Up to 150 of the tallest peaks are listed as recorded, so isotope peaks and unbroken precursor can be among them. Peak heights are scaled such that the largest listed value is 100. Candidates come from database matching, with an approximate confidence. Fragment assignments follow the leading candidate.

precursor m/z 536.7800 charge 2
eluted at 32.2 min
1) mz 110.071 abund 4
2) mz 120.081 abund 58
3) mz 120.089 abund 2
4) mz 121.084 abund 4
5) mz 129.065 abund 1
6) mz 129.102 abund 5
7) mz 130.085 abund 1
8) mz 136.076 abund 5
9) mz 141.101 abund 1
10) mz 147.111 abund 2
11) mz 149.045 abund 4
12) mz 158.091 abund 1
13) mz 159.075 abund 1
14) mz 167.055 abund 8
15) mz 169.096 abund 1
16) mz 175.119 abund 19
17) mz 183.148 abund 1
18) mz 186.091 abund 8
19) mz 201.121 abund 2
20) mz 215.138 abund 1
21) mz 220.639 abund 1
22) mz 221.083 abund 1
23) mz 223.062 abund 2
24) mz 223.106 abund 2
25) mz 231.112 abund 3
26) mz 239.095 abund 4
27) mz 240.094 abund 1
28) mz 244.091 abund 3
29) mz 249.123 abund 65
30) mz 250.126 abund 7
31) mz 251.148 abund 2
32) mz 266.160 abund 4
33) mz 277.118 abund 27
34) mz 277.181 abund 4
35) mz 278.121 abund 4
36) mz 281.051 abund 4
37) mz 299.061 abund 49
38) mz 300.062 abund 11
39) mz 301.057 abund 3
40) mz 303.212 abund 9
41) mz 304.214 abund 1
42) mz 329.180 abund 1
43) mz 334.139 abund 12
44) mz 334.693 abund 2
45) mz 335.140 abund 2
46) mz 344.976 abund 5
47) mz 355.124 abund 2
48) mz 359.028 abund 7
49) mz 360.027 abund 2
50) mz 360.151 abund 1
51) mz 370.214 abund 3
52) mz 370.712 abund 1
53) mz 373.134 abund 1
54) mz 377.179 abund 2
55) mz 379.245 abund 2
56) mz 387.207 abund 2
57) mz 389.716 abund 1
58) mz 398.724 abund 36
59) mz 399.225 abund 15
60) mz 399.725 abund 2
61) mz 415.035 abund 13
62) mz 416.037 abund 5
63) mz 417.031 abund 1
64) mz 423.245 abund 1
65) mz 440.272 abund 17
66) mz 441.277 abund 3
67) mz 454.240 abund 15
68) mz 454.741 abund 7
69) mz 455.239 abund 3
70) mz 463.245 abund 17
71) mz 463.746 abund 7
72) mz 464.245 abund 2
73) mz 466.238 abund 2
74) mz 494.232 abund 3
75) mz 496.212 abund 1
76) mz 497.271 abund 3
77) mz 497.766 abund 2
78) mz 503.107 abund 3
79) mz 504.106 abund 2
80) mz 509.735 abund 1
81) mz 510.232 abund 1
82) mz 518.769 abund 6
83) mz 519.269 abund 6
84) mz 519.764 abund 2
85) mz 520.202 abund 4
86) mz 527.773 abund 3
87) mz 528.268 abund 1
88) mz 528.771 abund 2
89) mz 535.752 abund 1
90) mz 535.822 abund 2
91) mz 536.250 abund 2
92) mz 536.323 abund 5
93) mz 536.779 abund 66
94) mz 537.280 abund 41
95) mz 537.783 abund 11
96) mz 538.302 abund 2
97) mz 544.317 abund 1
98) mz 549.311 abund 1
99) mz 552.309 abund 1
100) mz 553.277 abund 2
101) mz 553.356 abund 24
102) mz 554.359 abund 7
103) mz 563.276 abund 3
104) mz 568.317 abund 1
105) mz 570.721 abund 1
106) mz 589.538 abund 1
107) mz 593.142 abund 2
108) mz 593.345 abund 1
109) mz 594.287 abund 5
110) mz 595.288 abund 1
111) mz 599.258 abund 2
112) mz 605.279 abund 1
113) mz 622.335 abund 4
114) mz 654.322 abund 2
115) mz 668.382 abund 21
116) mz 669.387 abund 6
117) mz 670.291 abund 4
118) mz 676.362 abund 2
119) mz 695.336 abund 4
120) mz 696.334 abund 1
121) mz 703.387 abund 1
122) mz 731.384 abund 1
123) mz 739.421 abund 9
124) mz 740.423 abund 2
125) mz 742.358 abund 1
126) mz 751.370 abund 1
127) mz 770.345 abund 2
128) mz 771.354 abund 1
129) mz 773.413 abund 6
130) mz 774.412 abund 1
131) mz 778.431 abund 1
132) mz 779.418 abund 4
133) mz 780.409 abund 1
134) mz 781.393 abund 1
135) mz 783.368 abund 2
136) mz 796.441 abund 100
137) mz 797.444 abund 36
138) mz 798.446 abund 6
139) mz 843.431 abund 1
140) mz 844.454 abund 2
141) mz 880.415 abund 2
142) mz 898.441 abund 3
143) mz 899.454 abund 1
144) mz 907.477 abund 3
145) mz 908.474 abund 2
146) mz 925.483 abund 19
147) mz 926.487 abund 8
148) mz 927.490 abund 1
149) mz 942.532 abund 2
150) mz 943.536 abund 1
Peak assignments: 110.07 (immonium H) | 120.08 (immonium F) | 121.08 (immonium F isotope) | 129.07 (GA internal) | 158.09 (y1-NH3) | 175.12 (y1) | 244.09 (GAD internal) | 249.12 (a2) | 250.13 (a2 isotope) | 251.15 (IH internal) | 266.16 (HK internal) | 277.12 (b2) | 277.18 (y4 2+) | 278.12 (b2 isotope) | 303.21 (y2) | 304.21 (y2 isotope) | 334.14 (b3) | 334.69 (y5 2+) | 335.14 (b3 isotope) | 370.21 (y6 2+) | 373.13 (EGAD internal) | 379.25 (IHK internal) | 389.72 (y7-H2O 2+) | 398.72 (y7 2+) | 399.23 (y7 2+ isotope) | 399.73 (y7 2+ 2nd isotope) | 423.25 (y3-NH3) | 440.27 (y3) | 441.28 (y3 isotope) | 454.24 (y8-H2O 2+) | 454.74 (y8-H2O 2+ isotope) | 455.24 (y8-H2O 2+ 2nd isotope) | 463.25 (y8 2+) | 463.75 (y8 2+ isotope) | 464.25 (y8 2+ 2nd isotope) | 520.20 (b5) | 527.77 (p-H2O 2+) | 536.78 (p 2+) | 537.28 (p 2+ isotope) | 537.78 (p 2+ 2nd isotope) | 553.36 (y4) | 554.36 (y4 isotope) | 668.38 (y5) | 669.39 (y5 isotope) | 739.42 (y6) | 740.42 (y6 isotope) | 770.35 (b7) | 771.35 (b7 isotope) | 778.43 (y7-H2O) | 779.42 (y7-NH3) | 796.44 (y7) | 797.44 (y7 isotope) | 798.45 (y7 2nd isotope) | 898.44 (b8) | 907.48 (y8-H2O) | 908.47 (y8-H2O isotope) | 925.48 (y8) | 926.49 (y8 isotope) | 927.49 (y8 2nd isotope)
Likeliest peptide: FEGADIHKR
Reliability: 99%
Monoisotopic mass: 1071.5461 Da
Organism: Homo sapiens

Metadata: Sample from Homo sapiens. Frag. method: HCD.